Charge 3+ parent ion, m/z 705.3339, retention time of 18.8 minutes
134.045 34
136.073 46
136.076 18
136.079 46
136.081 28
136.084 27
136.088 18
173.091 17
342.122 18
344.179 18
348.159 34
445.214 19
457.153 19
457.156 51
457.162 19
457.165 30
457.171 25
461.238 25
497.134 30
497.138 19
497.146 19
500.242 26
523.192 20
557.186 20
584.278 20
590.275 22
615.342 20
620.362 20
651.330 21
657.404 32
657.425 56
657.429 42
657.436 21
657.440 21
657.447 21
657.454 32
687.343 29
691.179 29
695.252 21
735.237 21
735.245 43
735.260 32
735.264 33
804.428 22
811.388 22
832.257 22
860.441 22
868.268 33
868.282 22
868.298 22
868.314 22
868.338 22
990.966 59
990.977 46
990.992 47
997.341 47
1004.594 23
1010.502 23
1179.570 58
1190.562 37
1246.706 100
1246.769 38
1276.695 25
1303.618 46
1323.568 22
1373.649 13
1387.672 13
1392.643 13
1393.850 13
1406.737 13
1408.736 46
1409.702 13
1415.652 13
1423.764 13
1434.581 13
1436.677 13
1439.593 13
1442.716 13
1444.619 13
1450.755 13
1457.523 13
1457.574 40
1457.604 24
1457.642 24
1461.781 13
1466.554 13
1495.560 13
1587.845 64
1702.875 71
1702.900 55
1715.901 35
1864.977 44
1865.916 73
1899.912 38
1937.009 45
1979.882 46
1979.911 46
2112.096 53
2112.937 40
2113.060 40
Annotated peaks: [(1246.706, "b11"), (1865.916, "b16"), (1702.875, "b15"), (1587.845, "b14"), (457.156, "PEDD internal"), (997.341, "y8"), (990.977, "b17++"), (735.245, "PEDDYD internal"), (657.429, "b6"), (1457.574, "y12"), (134.045, "y1"), (348.159, "PSY internal"), (461.238, "IPSY internal"), (1004.594, "b9"), (868.282, "y7"), (615.342, "b11-NH3++"), (136.076, "Y immonium")]
Top hit: KKTVSIPSYIEPEDDYDD
Chance of being right: 0.90
Mods: none
Molecular formula: C93H140N20O36
Error: +2.8 ppm
Backbone bonds with an ion: 8 of 17
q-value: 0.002
From protein: SLP adapter and CSK-interacting membrane protein (SCIMP, Q6UWF3)
Residues: 116-133
Measured neutral mass: 2112.980 Da

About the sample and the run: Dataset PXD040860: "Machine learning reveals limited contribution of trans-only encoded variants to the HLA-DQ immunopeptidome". Taxonomy: Homo sapiens. Sample conditions: run type: fraction series; strain: IHW09023; material: HLA-homozygous B lymphoblastoid cells; medium: RPMI with 15% fetal bovine serum and sodium pyruvate; extract: HLA-DQ-bound peptides (SPVL3 antibody affinity eluate); fraction: RP-HPLC fraction 21. Proteolytic digestion was not part of the sample preparation. Instrument of acquisition: TripleTOF 5600.